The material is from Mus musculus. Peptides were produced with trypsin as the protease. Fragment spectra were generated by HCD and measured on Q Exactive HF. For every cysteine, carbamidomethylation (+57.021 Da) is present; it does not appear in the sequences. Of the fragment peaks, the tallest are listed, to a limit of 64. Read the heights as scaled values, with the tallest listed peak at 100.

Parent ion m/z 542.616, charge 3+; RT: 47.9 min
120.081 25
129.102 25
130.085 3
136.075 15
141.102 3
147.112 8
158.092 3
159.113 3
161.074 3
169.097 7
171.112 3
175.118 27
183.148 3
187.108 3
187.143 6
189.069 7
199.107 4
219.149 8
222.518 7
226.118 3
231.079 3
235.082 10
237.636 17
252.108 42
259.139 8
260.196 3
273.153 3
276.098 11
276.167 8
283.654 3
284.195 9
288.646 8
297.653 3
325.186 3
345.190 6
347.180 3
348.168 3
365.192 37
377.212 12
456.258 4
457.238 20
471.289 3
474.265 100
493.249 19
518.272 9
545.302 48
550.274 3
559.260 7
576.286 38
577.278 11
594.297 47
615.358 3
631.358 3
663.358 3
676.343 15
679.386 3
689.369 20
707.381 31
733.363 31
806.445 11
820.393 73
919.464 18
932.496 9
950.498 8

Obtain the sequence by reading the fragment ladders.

The uncharged mass of the precursor at m/z 542.616 (3+) is 1624.826 Da.

y series, read from the C-terminus, starting from water plus a proton (19.018):
y1 175.118: +156.100 = R
y2 276.167: +101.049 = T
y3 377.212: +101.045 = T
y4 474.265: +97.053 = P
y5 545.302: +71.037 = A
y6 676.343: +131.041 = M
y7 733.363: +57.020 = G
y8 820.393: +87.030 = S
y9 919.464: +99.071 = V
From the last y ion up to MH+: 706.37 = a gap that this step does not resolve

From the N-terminus, the b series, with one proton (1.007) as its origin:
b2 252.108: +251.101 = maybe H + N; order not shown
b3 365.192: +113.084 = L/I
b4 493.249: +128.057 = Q
b5 594.297: +101.048 = T
b6 707.381: +113.084 = L/I
b7 806.445: +99.064 = V
b9 950.498: +144.053 = maybe G + S; order not shown

These steps get as far as <251.101>LQTLVSGMAPTTR, leaving the gaps open. L is written for L/I.

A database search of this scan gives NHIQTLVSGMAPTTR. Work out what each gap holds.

NH accounts for the 251.101 gap (calc. 251.102).
The peptide's calculated mass is 1624.836 Da.

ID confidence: high
Fragment annotation: 141.10 internal-AP-CO | 158.09 y1-NH3 | 159.11 internal-VS-CO | 161.07 internal-GM-CO | 169.10 internal-AP | 171.11 internal-PT-CO | 175.12 y1 | 187.11 internal-VS | 189.07 internal-GM | 199.11 internal-PT | 235.08 b2-NH3 | 237.64 y4++ | 252.11 b2 | 259.14 y2-NH3 | 273.15 y5++ | 276.10 internal-SGM | 276.17 y2 | 288.65 b5-H2O++ | 297.65 b5++ | 345.19 b6-H2O++ | 347.18 b3-H2O | 348.17 b3-NH3 | 365.19 b3 | 377.21 y3 | 456.26 y4-H2O | 457.24 y4-NH3 | 474.27 y4 | 493.25 b4 | 545.30 y5 | 576.29 b5-H2O | 594.30 b5 | 676.34 y6 | 679.39 a6 | 689.37 b6-H2O | 707.38 b6 | 733.36 y7 | 806.45 b7 | 820.39 y8 | 919.46 y9 | 932.50 b9-H2O | 950.50 b9